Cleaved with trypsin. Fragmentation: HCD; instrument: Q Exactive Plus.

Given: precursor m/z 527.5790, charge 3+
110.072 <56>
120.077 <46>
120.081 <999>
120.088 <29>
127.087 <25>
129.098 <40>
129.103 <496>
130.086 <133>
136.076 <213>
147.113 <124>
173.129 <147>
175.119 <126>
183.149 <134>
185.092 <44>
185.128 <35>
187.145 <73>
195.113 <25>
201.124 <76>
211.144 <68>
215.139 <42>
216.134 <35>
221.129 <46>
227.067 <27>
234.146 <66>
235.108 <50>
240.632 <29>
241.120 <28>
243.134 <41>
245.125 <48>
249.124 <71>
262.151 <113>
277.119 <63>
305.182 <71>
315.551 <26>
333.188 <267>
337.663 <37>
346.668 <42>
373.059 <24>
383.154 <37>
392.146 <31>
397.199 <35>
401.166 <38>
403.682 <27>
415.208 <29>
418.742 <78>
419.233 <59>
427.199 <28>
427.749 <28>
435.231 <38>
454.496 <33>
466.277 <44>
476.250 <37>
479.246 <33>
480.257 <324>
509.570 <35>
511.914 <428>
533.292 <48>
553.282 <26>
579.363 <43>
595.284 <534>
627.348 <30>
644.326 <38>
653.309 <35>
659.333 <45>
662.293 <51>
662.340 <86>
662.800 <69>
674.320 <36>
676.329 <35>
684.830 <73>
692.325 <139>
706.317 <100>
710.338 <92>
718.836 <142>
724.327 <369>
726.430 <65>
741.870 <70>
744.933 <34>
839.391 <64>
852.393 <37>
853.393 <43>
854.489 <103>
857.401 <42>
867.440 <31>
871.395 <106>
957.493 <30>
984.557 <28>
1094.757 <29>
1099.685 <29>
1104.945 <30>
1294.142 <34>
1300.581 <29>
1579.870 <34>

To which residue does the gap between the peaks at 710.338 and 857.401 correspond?
Peak-to-peak difference 147.063; matches phenylalanine (F), residue mass 147.068.

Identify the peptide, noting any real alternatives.
YKESTTFEDFASR
Certainty: 0.95

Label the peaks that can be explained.
175.119: y1; 262.151: y2; 333.188: y3; 480.257: y4; 240.632: y4++; 595.284: y5; 724.327: y6; 871.395: y7; 710.338: b6; 857.401: b7; 245.125: y2-NH3; 706.317: y6-H2O; 427.199: y7-H2O++; 692.325: b6-H2O; 346.668: b6-H2O++; 839.391: b7-H2O; 221.129: int TF-CO; 249.124: int TF; 277.119: int FE; 392.146: int FED; 120.081: imm F; 136.076: imm Y

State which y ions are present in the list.
y1, y2, y3, y4, y5, y6 and y7.

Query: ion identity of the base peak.
Ion: imm F. m/z: 120.081. Corresponds to the immonium ion of phenylalanine.